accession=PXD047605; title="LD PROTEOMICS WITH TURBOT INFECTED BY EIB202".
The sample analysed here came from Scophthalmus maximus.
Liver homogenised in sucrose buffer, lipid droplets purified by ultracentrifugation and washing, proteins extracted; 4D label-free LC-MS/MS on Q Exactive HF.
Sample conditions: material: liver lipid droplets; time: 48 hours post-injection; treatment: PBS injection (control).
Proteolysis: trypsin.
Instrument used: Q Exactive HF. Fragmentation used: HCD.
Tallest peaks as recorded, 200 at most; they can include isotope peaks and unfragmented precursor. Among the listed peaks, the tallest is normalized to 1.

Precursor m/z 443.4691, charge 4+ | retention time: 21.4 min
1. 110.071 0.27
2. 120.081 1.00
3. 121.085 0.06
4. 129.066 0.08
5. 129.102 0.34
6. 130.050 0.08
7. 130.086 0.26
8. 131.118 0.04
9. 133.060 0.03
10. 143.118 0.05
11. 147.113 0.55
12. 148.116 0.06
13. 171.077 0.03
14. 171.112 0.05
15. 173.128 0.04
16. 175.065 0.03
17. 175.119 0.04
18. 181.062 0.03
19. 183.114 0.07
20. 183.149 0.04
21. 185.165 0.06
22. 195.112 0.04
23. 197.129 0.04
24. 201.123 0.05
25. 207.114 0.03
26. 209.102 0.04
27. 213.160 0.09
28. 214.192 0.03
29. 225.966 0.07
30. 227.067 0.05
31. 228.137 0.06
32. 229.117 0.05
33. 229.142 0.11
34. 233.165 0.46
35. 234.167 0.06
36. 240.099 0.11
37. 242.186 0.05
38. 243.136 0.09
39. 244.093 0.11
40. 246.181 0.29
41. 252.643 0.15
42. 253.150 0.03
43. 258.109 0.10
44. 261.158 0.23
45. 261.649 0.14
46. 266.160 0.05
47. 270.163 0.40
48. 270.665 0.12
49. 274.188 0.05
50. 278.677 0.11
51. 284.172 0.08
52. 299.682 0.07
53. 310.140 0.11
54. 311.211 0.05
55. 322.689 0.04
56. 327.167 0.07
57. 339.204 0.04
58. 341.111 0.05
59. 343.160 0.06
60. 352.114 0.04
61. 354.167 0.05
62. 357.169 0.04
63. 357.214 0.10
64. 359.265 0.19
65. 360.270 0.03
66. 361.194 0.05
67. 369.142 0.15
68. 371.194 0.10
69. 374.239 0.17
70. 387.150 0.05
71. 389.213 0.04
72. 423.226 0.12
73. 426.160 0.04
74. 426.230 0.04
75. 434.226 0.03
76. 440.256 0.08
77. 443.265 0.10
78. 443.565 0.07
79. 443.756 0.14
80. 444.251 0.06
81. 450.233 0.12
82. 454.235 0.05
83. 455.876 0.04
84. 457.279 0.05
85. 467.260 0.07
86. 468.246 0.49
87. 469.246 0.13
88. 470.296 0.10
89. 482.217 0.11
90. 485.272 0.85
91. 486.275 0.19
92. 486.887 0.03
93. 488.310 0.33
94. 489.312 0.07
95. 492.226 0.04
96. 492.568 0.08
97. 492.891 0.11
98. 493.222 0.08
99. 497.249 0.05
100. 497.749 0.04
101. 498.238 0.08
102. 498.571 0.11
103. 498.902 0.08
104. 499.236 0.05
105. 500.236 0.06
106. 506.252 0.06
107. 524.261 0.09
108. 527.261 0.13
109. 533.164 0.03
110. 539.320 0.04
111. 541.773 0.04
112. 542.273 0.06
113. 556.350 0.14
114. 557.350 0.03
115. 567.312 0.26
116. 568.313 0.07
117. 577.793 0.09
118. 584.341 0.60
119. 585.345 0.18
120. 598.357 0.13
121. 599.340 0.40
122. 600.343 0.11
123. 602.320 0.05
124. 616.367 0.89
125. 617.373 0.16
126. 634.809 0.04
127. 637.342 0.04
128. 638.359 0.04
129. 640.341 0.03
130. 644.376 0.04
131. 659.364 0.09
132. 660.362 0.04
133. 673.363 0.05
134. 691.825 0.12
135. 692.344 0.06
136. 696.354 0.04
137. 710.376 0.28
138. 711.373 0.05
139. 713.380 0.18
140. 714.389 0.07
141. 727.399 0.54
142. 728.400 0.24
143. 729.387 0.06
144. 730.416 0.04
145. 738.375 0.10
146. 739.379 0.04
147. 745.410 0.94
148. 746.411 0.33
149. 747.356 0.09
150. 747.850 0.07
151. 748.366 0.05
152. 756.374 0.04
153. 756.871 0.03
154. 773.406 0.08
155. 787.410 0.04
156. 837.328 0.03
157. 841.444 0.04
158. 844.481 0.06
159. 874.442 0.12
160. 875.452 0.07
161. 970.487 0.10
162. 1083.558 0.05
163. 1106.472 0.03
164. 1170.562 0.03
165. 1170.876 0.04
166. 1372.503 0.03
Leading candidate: FIQDNAAHSFLNEHK [99%]
Mods: none; Molecular formula: C79H115N23O24; Monoisotopic mass: 1769.8485 Da; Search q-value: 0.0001; Measured neutral mass: 1769.847 Da
Peak labels: 110.071 [immonium H], 120.081 [immonium F], 121.085 [immonium F iso1], 129.102 [y1-H2O+], 130.086 [y1-NH3+], 147.113 [y1+], 148.116 [y1+ iso1], 207.114 [y3++], 233.165 [a2+], 234.167 [a2+ iso1], 261.158 [b2+], 266.160 [y2-H2O+], 284.172 [y2+], 497.249 [y8-H2O++], 497.749 [y8-H2O++ iso1], 506.252 [y8++], 527.261 [y4+], 541.773 [y9++], 640.341 [y5+], 691.825 [y12++], 787.410 [y6+], 874.442 [y7+], 875.452 [y7+ iso1]